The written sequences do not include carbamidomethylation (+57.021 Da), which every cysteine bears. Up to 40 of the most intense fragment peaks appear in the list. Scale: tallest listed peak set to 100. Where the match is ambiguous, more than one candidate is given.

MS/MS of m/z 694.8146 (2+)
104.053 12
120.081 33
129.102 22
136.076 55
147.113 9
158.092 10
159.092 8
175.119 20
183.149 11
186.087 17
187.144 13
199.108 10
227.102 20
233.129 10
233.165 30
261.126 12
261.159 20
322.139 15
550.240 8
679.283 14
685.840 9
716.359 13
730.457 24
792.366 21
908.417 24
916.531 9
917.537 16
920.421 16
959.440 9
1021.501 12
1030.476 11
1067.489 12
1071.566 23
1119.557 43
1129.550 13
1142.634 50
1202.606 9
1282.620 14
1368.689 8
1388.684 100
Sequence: TGYFQLEQCSR
Confidence in the match: very high
Could also be: none
Chemical formula: C59H89N17O20S | Monoisotopic mass: 1387.6190 Da | Mass error: -3.2 ppm | Matched intensity: 26% | Bond coverage: 6 of 10 | Species: Nematostella vectensis
Peak annotations:
120.081 → Imm-F
136.076 → Imm-Y
158.092 → y1-17
175.119 → y1
322.139 → b3
550.240 → y4
679.283 → y5
792.366 → y6
920.421 → y7
1067.489 → y8

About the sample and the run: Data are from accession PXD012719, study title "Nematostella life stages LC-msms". Origin (species): Nematostella vectensis. Proteolysis was carried out with trypsin. Acquisition instrument: Q Exactive. Processing: isotope clusters collapsed and converted to charge 1; other peaks left as measured.